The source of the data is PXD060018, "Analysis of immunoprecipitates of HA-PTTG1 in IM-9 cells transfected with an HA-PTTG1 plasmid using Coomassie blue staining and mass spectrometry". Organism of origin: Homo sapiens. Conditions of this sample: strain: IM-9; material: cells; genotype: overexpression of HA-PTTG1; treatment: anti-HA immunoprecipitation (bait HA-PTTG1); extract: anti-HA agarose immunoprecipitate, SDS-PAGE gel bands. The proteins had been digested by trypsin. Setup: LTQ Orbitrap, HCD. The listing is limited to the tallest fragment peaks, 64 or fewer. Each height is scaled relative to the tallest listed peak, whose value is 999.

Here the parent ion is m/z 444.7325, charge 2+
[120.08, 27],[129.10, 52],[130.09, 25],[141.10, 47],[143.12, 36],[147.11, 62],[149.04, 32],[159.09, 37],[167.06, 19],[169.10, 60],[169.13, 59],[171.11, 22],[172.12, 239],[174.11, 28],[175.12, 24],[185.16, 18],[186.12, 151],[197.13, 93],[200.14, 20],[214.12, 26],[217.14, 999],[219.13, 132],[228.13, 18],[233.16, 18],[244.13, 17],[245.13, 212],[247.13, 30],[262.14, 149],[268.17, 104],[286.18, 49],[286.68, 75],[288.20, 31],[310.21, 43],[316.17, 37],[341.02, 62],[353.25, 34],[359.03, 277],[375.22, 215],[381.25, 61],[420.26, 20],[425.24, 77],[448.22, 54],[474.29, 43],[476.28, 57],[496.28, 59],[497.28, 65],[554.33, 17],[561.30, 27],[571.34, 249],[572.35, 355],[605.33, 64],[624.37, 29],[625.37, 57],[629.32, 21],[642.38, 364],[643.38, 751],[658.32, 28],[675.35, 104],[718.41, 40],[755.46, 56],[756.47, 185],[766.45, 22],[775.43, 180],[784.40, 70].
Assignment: NVNLWDK
How sure: 90%
Alternative assignments: none
Modifications: none
Monoisotopic mass: 887.4501 Da
Matched intensity: 11%
Bond coverage: 5 of 6
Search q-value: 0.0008
Protein: Trinucleotide repeat-containing gene 6B protein (TNRC6B, Q9UPQ9)
Taxon: Homo sapiens
Annotated peaks:
y1	147.11
y2	262.14
y3	448.22
y4	561.30
y5	675.35
b2	214.12
y1-18	129.10
y1-17	130.09
y2-18	244.13
y5-17	658.32
a2	186.12
imm. W	159.09